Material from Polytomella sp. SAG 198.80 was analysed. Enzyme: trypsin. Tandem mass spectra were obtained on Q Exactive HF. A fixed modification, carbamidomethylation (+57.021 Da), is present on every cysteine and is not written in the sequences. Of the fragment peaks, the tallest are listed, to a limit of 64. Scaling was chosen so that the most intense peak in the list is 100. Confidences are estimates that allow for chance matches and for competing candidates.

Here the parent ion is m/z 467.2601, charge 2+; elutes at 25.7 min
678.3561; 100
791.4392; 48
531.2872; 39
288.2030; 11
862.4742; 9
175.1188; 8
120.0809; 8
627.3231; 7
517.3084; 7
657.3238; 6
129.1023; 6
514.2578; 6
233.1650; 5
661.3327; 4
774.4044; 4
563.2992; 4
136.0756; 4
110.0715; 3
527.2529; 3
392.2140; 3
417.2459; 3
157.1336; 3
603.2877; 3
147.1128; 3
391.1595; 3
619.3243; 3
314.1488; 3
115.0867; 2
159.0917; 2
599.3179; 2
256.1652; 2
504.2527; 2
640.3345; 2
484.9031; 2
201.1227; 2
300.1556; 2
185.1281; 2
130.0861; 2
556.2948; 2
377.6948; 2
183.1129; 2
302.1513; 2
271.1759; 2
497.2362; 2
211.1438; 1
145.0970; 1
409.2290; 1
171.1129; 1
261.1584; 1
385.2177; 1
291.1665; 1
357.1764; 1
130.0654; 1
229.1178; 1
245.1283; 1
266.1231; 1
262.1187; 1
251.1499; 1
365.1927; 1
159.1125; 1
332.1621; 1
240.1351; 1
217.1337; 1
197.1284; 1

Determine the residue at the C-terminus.
R = arginine.

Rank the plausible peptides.
AALFNEIR
Certainty: confident

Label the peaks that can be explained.
ion	m/z
y5	678.3561
y6	791.4392
y4	531.2872
y2	288.2030
y7	862.4742
y1	175.1188
immonium F	120.0809
y4-17	514.2578
int. LF-28	233.1650
y5-17	661.3327
y3	417.2459
int. AL-28	157.1336
int. FNE	391.1595
a2	115.0867
b3	256.1652
int. AL	185.1281
y2-17	271.1759
int. LF	261.1584
int. NEI	357.1764
int. FN	262.1187